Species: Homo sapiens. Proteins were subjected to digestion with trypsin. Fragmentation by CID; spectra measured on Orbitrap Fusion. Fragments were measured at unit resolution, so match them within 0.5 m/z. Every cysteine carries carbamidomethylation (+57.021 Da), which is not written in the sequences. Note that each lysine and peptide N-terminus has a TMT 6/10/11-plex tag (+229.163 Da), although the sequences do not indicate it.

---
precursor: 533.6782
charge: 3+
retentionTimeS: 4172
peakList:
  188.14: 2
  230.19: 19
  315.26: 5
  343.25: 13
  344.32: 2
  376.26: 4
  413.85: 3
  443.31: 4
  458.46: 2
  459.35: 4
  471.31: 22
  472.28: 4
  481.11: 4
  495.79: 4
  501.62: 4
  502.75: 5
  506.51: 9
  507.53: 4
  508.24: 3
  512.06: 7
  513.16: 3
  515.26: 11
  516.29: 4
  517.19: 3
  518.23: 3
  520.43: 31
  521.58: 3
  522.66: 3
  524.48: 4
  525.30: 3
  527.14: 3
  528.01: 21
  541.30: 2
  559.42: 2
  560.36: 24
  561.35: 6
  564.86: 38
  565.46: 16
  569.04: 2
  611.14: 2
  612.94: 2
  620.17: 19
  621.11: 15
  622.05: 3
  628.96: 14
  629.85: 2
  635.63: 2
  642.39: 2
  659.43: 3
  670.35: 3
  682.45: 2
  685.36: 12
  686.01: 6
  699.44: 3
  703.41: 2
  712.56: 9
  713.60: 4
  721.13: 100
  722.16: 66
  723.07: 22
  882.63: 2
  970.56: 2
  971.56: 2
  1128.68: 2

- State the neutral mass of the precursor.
  1598.013 Da, the result of (m/z minus 1.00728) times 3.

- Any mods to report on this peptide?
  No modifications to list.

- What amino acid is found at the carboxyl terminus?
  Lysine (K).

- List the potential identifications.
  LQPNKPSK
Posterior probability: 0.99

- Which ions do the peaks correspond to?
  m/z 315.26: a1
m/z 343.25: b1
m/z 376.26: y1
m/z 443.31: a2
m/z 459.35: y4²⁺
m/z 471.31: b2
m/z 472.28: b2 13C
m/z 520.43: b5²⁺
m/z 528.01: precursor-H2O³⁺
m/z 560.36: y3
m/z 561.35: y3 13C
m/z 564.86: y6²⁺
m/z 569.04: b6²⁺
m/z 620.17: y7-H2O²⁺
m/z 628.96: y7²⁺
m/z 682.45: b4
m/z 1128.68: y6

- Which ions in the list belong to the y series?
  y1, y3, y4, y6 and y7.

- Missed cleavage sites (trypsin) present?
  It has none.